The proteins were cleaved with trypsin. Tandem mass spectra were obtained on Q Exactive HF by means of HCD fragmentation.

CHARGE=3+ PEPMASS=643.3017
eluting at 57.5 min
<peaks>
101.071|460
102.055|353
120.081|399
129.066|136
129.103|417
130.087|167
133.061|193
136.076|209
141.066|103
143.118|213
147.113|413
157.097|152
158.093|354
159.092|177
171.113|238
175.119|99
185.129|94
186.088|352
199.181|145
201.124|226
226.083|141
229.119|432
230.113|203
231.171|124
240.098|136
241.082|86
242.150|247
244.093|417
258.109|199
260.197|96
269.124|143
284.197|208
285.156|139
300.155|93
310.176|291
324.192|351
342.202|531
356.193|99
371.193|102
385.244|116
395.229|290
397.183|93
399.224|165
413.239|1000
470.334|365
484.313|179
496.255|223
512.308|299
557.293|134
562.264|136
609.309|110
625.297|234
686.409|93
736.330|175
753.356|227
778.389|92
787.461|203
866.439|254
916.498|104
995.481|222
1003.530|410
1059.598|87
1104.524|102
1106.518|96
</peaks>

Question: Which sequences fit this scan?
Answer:
1. NATQFNEQELQEWYK, probability 99%

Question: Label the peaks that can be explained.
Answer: [(147.11, "y1 +K"), (310.18, "y2 +Y"), (496.26, "y3 +W"), (625.30, "y4 +E"), (753.36, "y5 +Q"), (866.44, "y6 +L"), (995.48, "y7 +E"), (186.09, "b2 +NA"), (562.26, "b5 +TQF"), (129.10, "y1-H2O"), (130.09, "y1-NH3"), (736.33, "y5-NH3"), (1106.52, "y8-NH3"), (269.12, "b3-H2O"), (397.18, "b4-H2O"), (158.09, "a2"), (371.19, "internal-QEL"), (101.07, "imm Q"), (102.06, "imm E"), (120.08, "imm F"), (136.08, "imm Y"), (159.09, "imm W")]